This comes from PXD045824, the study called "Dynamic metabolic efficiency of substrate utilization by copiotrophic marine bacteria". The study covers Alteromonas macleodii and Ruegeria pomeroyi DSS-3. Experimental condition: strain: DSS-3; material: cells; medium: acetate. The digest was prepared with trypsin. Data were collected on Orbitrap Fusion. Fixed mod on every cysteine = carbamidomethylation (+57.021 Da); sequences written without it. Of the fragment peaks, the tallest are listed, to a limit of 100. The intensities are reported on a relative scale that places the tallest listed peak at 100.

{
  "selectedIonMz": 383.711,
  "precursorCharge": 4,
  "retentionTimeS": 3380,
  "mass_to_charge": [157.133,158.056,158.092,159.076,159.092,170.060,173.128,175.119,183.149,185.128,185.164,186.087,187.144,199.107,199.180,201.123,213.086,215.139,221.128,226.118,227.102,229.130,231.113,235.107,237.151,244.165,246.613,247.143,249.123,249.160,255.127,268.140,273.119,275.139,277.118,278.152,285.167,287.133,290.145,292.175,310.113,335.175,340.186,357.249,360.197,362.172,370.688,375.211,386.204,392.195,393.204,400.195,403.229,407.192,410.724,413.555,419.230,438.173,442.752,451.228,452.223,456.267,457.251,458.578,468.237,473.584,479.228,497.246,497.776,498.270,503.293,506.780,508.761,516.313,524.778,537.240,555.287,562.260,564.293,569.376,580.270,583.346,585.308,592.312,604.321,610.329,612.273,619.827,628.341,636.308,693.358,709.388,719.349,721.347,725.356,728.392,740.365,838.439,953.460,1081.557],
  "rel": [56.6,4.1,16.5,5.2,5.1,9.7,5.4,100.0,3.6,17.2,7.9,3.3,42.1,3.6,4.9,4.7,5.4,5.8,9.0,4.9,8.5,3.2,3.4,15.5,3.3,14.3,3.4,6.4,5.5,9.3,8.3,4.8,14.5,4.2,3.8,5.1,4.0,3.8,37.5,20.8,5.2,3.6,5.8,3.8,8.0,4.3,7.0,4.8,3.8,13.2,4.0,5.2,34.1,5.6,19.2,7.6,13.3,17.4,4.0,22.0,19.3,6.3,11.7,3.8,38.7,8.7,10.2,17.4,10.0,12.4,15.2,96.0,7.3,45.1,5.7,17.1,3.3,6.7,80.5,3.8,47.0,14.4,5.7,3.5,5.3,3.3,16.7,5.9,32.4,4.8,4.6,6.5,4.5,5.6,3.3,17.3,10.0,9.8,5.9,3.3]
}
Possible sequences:
- IYKDQRPDLLDR (confidence 0.99)
Mods: none; Molecular formula: C67H110N20O21; Calculated mass: 1530.8154 Da; Intensity explained: 45%; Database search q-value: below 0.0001; Protein's organism: Ruegeria pomeroyi; Precursor neutral mass: 1530.815 Da; Residues the ladder does not order: P7-D8
Annotated peaks: 158.092: y1-NH3; 175.119: y1; 213.086: PD internal; 249.160: a2; 273.119: y2-NH3; 285.167: QR internal; 290.145: y2; 386.204: y3-NH3; 400.195: DQR internal; 403.229: y3; 407.192: YKD internal; 419.230: y10(3+); 442.752: y7(2+); 473.584: y11(3+); 497.246: DQRP internal; 497.776: y8-H2O(2+); 498.270: y8-NH3(2+); 506.780: y8(2+); 508.761: b8(2+); 516.313: y4; 555.287: y9-H2O(2+); 564.293: y9(2+); 619.827: y10-NH3(2+); 628.341: y10(2+); 728.392: y6